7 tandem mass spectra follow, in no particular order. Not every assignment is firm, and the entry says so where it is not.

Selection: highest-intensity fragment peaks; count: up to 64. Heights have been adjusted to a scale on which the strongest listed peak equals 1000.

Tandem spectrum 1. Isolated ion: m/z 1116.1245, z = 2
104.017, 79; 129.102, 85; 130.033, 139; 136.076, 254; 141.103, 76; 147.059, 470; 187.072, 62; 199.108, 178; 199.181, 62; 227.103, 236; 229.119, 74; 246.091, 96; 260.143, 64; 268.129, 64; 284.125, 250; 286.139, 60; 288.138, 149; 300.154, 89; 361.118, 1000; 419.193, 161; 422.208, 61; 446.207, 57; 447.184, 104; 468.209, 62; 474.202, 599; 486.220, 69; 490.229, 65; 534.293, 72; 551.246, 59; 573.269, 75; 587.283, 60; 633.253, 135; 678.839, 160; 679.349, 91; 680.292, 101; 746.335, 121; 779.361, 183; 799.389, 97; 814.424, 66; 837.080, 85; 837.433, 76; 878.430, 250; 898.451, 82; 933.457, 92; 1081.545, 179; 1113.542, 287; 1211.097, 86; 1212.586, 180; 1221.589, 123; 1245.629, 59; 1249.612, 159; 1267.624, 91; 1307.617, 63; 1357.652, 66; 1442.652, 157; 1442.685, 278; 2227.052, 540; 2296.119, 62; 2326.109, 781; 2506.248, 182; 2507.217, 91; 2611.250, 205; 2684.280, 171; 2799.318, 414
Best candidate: KFYDIGIAVAADEGLVVPVVR
Est. probability: 60%
Labelled peaks:
104.017, 79 unassigned; 129.102, 85 unassigned; 130.033, 139 unassigned; 136.076, 254 Y immonium; 141.103, 76 unassigned; 147.059, 470 unassigned; 187.072, 62 unassigned; 199.108, 178 unassigned; 199.181, 62 unassigned; 227.103, 236 unassigned; 229.119, 74 unassigned; 246.091, 96 unassigned; 260.143, 64 unassigned; 268.129, 64 unassigned; 284.125, 250 unassigned; 286.139, 60 unassigned; 288.138, 149 unassigned; 300.154, 89 unassigned; 361.118, 1000 unassigned; 419.193, 161 unassigned; 422.208, 61 b3-NH3; 446.207, 57 unassigned; 447.184, 104 unassigned; 468.209, 62 unassigned; 474.202, 599 unassigned; 486.220, 69 unassigned; 490.229, 65 unassigned; 534.293, 72 unassigned; 551.246, 59 unassigned; 573.269, 75 unassigned; 587.283, 60 unassigned; 633.253, 135 unassigned; 678.839, 160 unassigned; 679.349, 91 unassigned; 680.292, 101 unassigned; 746.335, 121 unassigned; 779.361, 183 unassigned; 799.389, 97 unassigned; 814.424, 66 unassigned; 837.080, 85 unassigned; 837.433, 76 unassigned; 878.430, 250 unassigned; 898.451, 82 unassigned; 933.457, 92 unassigned; 1081.545, 179 unassigned; 1113.542, 287 unassigned; 1211.097, 86 unassigned; 1212.586, 180 unassigned; 1221.589, 123 unassigned; 1245.629, 59 unassigned; 1249.612, 159 unassigned; 1267.624, 91 unassigned; 1307.617, 63 unassigned; 1357.652, 66 unassigned; 1442.652, 157 unassigned; 1442.685, 278 unassigned; 2227.052, 540 unassigned; 2296.119, 62 unassigned; 2326.109, 781 unassigned; 2506.248, 182 unassigned; 2507.217, 91 unassigned; 2611.250, 205 unassigned; 2684.280, 171 unassigned; 2799.318, 414 unassigned

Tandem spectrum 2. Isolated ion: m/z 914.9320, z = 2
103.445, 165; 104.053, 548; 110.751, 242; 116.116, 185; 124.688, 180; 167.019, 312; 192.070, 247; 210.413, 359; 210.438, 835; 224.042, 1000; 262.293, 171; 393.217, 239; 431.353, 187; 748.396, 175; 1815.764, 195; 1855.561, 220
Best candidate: SAMSGDGQVTFGQAVVM(ox)K
Est. probability: 60%
Labelled peaks:
103.445, 165 unassigned; 104.053, 548 M immonium; 110.751, 242 unassigned; 116.116, 185 unassigned; 124.688, 180 unassigned; 167.019, 312 unassigned; 192.070, 247 unassigned; 210.413, 359 unassigned; 210.438, 835 unassigned; 224.042, 1000 unassigned; 262.293, 171 unassigned; 393.217, 239 y3; 431.353, 187 unassigned; 748.396, 175 y7; 1815.764, 195 unassigned; 1855.561, 220 unassigned

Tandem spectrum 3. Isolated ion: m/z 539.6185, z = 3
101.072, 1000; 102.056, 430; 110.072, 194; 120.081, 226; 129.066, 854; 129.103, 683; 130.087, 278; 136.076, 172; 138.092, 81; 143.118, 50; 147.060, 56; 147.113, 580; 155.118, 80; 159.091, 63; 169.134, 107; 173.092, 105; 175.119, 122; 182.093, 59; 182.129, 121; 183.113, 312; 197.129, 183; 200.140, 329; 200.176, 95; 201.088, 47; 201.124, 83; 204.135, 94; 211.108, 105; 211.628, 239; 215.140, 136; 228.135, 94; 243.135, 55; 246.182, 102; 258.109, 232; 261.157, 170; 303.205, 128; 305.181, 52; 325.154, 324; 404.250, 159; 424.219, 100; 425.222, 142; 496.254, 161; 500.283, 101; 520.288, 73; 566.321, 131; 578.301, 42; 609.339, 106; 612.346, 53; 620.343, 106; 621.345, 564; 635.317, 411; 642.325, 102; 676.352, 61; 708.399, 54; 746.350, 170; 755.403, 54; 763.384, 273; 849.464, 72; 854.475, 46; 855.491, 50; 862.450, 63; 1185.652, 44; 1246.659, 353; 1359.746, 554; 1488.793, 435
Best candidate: GAEIDRLVQGC[+71.0371]TGVK
Est. probability: 90%
Species: Bacillus subtilis
Labelled peaks:
101.072, 1000 a2; 102.056, 430 E immonium; 110.072, 194 unassigned; 120.081, 226 unassigned; 129.066, 854 b2; 129.103, 683 y1-H2O; 130.087, 278 y1-NH3; 136.076, 172 unassigned; 138.092, 81 unassigned; 143.118, 50 unassigned; 147.060, 56 unassigned; 147.113, 580 y1; 155.118, 80 unassigned; 159.091, 63 unassigned; 169.134, 107 unassigned; 173.092, 105 AE-CO internal; 175.119, 122 unassigned; 182.093, 59 unassigned; 182.129, 121 unassigned; 183.113, 312 unassigned; 197.129, 183 unassigned; 200.140, 329 VQ-CO internal; 200.176, 95 unassigned; 201.088, 47 AE internal; 201.124, 83 unassigned; 204.135, 94 unassigned; 211.108, 105 unassigned; 211.628, 239 unassigned; 215.140, 136 EI-CO internal; 228.135, 94 VQ internal; 243.135, 55 EI internal; 246.182, 102 y2; 258.109, 232 b3; 261.157, 170 unassigned; 303.205, 128 y3; 305.181, 52 unassigned; 325.154, 324 unassigned; 404.250, 159 y4; 424.219, 100 unassigned; 425.222, 142 unassigned; 496.254, 161 unassigned; 500.283, 101 unassigned; 520.288, 73 b10^2+; 566.321, 131 y10^2+; 578.301, 42 y5; 609.339, 106 unassigned; 612.346, 53 unassigned; 620.343, 106 unassigned; 621.345, 564 unassigned; 635.317, 411 y6; 642.325, 102 b6; 676.352, 61 unassigned; 708.399, 54 unassigned; 746.350, 170 y7-NH3; 755.403, 54 b7; 763.384, 273 y7; 849.464, 72 unassigned; 854.475, 46 b8; 855.491, 50 unassigned; 862.450, 63 y8; 1185.652, 44 unassigned; 1246.659, 353 y11; 1359.746, 554 y12; 1488.793, 435 y13

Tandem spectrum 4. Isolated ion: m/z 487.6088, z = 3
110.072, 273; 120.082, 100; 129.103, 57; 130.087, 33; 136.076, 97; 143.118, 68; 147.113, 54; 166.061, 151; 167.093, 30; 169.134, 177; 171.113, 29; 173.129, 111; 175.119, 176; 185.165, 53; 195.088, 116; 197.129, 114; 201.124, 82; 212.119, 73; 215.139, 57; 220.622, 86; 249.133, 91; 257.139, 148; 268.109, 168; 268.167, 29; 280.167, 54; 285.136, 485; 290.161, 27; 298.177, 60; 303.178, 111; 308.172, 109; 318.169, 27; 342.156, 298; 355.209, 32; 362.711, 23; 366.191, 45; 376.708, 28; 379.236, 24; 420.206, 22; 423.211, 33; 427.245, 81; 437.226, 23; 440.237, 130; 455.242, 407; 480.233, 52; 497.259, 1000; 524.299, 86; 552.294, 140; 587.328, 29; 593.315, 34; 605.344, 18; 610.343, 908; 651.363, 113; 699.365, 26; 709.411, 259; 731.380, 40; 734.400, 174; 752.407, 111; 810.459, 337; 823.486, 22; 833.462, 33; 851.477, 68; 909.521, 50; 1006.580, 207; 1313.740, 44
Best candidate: FHGLPVTVIGHQR
Est. probability: 99%
Species: Bacillus subtilis
Labelled peaks:
110.072, 273 H immonium; 120.082, 100 F immonium; 129.103, 57 unassigned; 130.087, 33 unassigned; 136.076, 97 unassigned; 143.118, 68 GL-CO internal; 147.113, 54 unassigned; 166.061, 151 unassigned; 167.093, 30 HG-CO internal; 169.134, 177 PV-CO internal; 171.113, 29 GL internal; 173.129, 111 VT-CO internal; 175.119, 176 y1; 185.165, 53 unassigned; 195.088, 116 HG internal; 197.129, 114 PV internal; 201.124, 82 VT internal; 212.119, 73 unassigned; 215.139, 57 unassigned; 220.622, 86 y3^2+; 249.133, 91 y4^2+; 257.139, 148 a2; 268.109, 168 unassigned; 268.167, 29 GLP internal; 280.167, 54 PVT-H2O internal; 285.136, 485 b2; 290.161, 27 unassigned; 298.177, 60 PVT internal; 303.178, 111 y2; 308.172, 109 HGL internal; 318.169, 27 unassigned; 342.156, 298 b3; 355.209, 32 y6^2+; 362.711, 23 unassigned; 366.191, 45 unassigned; 376.708, 28 b7^2+; 379.236, 24 unassigned; 420.206, 22 unassigned; 423.211, 33 y3-NH3; 427.245, 81 a4; 437.226, 23 b4-H2O; 440.237, 130 y3; 455.242, 407 b4; 480.233, 52 y4-NH3; 497.259, 1000 y4; 524.299, 86 a5; 552.294, 140 b5; 587.328, 29 unassigned; 593.315, 34 y5-NH3; 605.344, 18 unassigned; 610.343, 908 y5; 651.363, 113 b6; 699.365, 26 unassigned; 709.411, 259 y6; 731.380, 40 unassigned; 734.400, 174 b7-H2O; 752.407, 111 b7; 810.459, 337 y7; 823.486, 22 a8; 833.462, 33 b8-H2O; 851.477, 68 b8; 909.521, 50 y8; 1006.580, 207 y9; 1313.740, 44 y12

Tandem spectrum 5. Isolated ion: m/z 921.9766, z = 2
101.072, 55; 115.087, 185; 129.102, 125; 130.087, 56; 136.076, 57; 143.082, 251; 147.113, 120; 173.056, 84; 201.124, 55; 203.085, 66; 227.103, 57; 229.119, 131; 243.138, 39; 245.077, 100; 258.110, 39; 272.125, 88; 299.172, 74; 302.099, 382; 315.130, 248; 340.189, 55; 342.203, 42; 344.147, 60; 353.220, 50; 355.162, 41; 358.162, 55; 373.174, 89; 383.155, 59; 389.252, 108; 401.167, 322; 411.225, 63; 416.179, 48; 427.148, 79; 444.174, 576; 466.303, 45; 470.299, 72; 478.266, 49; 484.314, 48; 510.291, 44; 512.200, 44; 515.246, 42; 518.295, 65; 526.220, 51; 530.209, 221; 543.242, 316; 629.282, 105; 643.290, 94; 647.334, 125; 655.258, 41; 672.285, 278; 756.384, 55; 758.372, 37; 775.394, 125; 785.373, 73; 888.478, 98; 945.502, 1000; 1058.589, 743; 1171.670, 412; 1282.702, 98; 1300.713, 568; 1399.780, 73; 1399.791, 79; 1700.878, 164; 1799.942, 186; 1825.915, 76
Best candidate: DEQGLELINVTGEINAK
Est. probability: 70%
Labelled peaks:
101.072, 55 Q immonium; 115.087, 185 unassigned; 129.102, 125 y1-H2O; 130.087, 56 y1-NH3; 136.076, 57 unassigned; 143.082, 251 unassigned; 147.113, 120 y1; 173.056, 84 unassigned; 201.124, 55 y2-NH3; 203.085, 66 unassigned; 227.103, 57 unassigned; 229.119, 131 unassigned; 243.138, 39 unassigned; 245.077, 100 b2; 258.110, 39 EQ internal; 272.125, 88 unassigned; 299.172, 74 QGL internal; 302.099, 382 unassigned; 315.130, 248 EQG internal; 340.189, 55 unassigned; 342.203, 42 unassigned; 344.147, 60 unassigned; 353.220, 50 unassigned; 355.162, 41 unassigned; 358.162, 55 unassigned; 373.174, 89 unassigned; 383.155, 59 unassigned; 389.252, 108 unassigned; 401.167, 322 unassigned; 411.225, 63 unassigned; 416.179, 48 unassigned; 427.148, 79 unassigned; 444.174, 576 unassigned; 466.303, 45 unassigned; 470.299, 72 unassigned; 478.266, 49 unassigned; 484.314, 48 unassigned; 510.291, 44 unassigned; 512.200, 44 unassigned; 515.246, 42 a5; 518.295, 65 unassigned; 526.220, 51 b5-NH3; 530.209, 221 unassigned; 543.242, 316 b5; 629.282, 105 unassigned; 643.290, 94 unassigned; 647.334, 125 unassigned; 655.258, 41 b6-NH3; 672.285, 278 b6; 756.384, 55 unassigned; 758.372, 37 unassigned; 775.394, 125 unassigned; 785.373, 73 b7; 888.478, 98 unassigned; 945.502, 1000 y9; 1058.589, 743 y10; 1171.670, 412 y11; 1282.702, 98 y12-H2O; 1300.713, 568 y12; 1399.780, 73 unassigned; 1399.791, 79 unassigned; 1700.878, 164 unassigned; 1799.942, 186 unassigned; 1825.915, 76 unassigned

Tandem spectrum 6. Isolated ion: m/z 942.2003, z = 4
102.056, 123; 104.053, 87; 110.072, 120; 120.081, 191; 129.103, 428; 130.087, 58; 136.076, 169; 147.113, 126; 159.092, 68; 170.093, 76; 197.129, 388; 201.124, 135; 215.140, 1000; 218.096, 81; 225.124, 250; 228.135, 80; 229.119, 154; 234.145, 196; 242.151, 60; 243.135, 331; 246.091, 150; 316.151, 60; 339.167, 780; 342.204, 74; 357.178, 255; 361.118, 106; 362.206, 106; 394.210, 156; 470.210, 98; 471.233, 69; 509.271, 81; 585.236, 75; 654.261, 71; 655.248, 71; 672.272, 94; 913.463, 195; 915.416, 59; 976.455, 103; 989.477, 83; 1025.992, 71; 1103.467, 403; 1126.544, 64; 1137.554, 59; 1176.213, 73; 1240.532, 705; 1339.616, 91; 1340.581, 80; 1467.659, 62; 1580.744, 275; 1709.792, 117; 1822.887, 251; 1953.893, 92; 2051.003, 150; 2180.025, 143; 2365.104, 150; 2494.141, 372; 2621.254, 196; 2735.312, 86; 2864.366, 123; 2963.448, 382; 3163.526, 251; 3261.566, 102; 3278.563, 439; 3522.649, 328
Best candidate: ELNMDSIVEIKENAEVEIEIQVHGMTC[+71.0371]MFQSK
Est. probability: 90%
Species: Bacillus subtilis
Labelled peaks:
102.056, 123 a1; 104.053, 87 M immonium; 110.072, 120 H immonium; 120.081, 191 F immonium; 129.103, 428 y1-H2O; 130.087, 58 y1-NH3; 136.076, 169 unassigned; 147.113, 126 y1; 159.092, 68 unassigned; 170.093, 76 unassigned; 197.129, 388 unassigned; 201.124, 135 SI internal; 215.140, 1000 a2; 218.096, 81 NM-CO internal; 225.124, 250 b2-H2O; 228.135, 80 LN internal; 229.119, 154 VE internal; 234.145, 196 y2; 242.151, 60 IQ internal; 243.135, 331 b2; 246.091, 150 NM internal; 316.151, 60 DSI internal; 339.167, 780 b3-H2O; 342.204, 74 IVE internal; 357.178, 255 b3; 361.118, 106 NMD internal; 362.206, 106 y3; 394.210, 156 unassigned; 470.210, 98 b4-H2O; 471.233, 69 unassigned; 509.271, 81 y4; 585.236, 75 b5-H2O; 654.261, 71 unassigned; 655.248, 71 unassigned; 672.272, 94 b6-H2O; 913.463, 195 unassigned; 915.416, 59 y7; 976.455, 103 y16^2+; 989.477, 83 unassigned; 1025.992, 71 y17^2+; 1103.467, 403 y9; 1126.544, 64 b10-H2O; 1137.554, 59 unassigned; 1176.213, 73 unassigned; 1240.532, 705 y10; 1339.616, 91 y11; 1340.581, 80 unassigned; 1467.659, 62 y12; 1580.744, 275 y13; 1709.792, 117 y14; 1822.887, 251 y15; 1953.893, 92 unassigned; 2051.003, 150 y17; 2180.025, 143 y18; 2365.104, 150 y20; 2494.141, 372 y21; 2621.254, 196 unassigned; 2735.312, 86 y23; 2864.366, 123 y24; 2963.448, 382 y25; 3163.526, 251 y27; 3261.566, 102 y28-NH3; 3278.563, 439 y28; 3522.649, 328 unassigned

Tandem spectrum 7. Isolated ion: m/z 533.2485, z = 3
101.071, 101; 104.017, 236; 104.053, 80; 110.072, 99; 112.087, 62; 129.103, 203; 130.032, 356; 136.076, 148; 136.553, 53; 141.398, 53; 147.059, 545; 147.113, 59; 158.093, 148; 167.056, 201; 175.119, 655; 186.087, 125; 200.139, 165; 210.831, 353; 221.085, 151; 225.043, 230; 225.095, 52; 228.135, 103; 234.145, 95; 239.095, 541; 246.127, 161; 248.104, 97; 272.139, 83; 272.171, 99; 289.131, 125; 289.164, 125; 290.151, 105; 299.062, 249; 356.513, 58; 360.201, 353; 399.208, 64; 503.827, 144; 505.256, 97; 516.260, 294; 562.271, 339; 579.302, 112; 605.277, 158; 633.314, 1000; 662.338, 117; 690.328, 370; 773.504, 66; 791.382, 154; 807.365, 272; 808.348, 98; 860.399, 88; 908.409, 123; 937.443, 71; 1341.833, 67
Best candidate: YRNAGQTC[+71.0371]VC[+71.0371]ANR
Est. probability: 90%
Species: Bacillus subtilis
Labelled peaks:
101.071, 101 Q immonium; 104.017, 236 unassigned; 104.053, 80 unassigned; 110.072, 99 unassigned; 112.087, 62 R-NH3 immonium; 129.103, 203 unassigned; 130.032, 356 unassigned; 136.076, 148 Y immonium; 136.553, 53 unassigned; 141.398, 53 unassigned; 147.059, 545 unassigned; 147.113, 59 unassigned; 158.093, 148 y1-NH3; 167.056, 201 unassigned; 175.119, 655 y1; 186.087, 125 unassigned; 200.139, 165 unassigned; 210.831, 353 unassigned; 221.085, 151 unassigned; 225.043, 230 unassigned; 225.095, 52 unassigned; 228.135, 103 unassigned; 234.145, 95 unassigned; 239.095, 541 unassigned; 246.127, 161 unassigned; 248.104, 97 unassigned; 272.139, 83 y2-NH3; 272.171, 99 unassigned; 289.131, 125 unassigned; 289.164, 125 y2; 290.151, 105 unassigned; 299.062, 249 unassigned; 356.513, 58 unassigned; 360.201, 353 y3; 399.208, 64 RNAG internal; 503.827, 144 unassigned; 505.256, 97 b4; 516.260, 294 unassigned; 562.271, 339 b5; 579.302, 112 unassigned; 605.277, 158 unassigned; 633.314, 1000 y5; 662.338, 117 a6; 690.328, 370 b6; 773.504, 66 unassigned; 791.382, 154 b7; 807.365, 272 y6; 808.348, 98 unassigned; 860.399, 88 unassigned; 908.409, 123 y7; 937.443, 71 unassigned; 1341.833, 67 unassigned

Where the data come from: The biological material was derived from Bacillus subtilis subsp. subtilis str. 168. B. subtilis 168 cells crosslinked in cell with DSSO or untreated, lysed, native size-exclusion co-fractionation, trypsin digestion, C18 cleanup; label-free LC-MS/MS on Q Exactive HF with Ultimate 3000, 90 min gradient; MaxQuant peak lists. Protein cleavage by trypsin.